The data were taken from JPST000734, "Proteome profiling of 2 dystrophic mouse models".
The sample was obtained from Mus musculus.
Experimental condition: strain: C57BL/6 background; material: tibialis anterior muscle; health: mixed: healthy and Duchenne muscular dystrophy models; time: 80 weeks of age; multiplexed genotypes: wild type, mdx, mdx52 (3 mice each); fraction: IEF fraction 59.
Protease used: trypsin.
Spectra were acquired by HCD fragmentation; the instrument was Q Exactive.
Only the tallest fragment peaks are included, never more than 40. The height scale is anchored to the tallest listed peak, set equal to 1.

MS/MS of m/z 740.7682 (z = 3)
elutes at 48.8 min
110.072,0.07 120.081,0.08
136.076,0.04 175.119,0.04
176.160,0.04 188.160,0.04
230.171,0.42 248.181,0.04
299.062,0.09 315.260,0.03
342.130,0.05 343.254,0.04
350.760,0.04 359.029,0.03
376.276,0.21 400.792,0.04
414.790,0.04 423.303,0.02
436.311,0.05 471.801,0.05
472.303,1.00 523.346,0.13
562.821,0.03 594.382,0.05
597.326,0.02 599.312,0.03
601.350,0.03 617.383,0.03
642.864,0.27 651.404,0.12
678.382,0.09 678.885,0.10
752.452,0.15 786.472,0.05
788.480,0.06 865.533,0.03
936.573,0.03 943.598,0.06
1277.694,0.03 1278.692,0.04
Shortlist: {"[TMT6plex]-LK[TMT6plex]GADPEDAITGAFK[TMT6plex]": 0.75}
Measured neutral mass: 2219.283 Da
Marked peaks:
120.081: imm F
230.171: whole tag
315.260: a(1)
342.130: internal DPE
343.254: b(1)
350.760: b(2)^2
376.276: y(1)
414.790: b(4)^2
472.303: b(5)^2
523.346: y(2)
594.382: y(3)
601.350: internal K[TMT6plex]GAD
642.864: b(8)^2
651.404: y(4)
678.382: b(9)^2
678.885: b(9)^2 13C
752.452: y(5)
865.533: y(6)
936.573: y(7)
943.598: b(5)
1277.694: y(10)
1278.692: y(10) 13C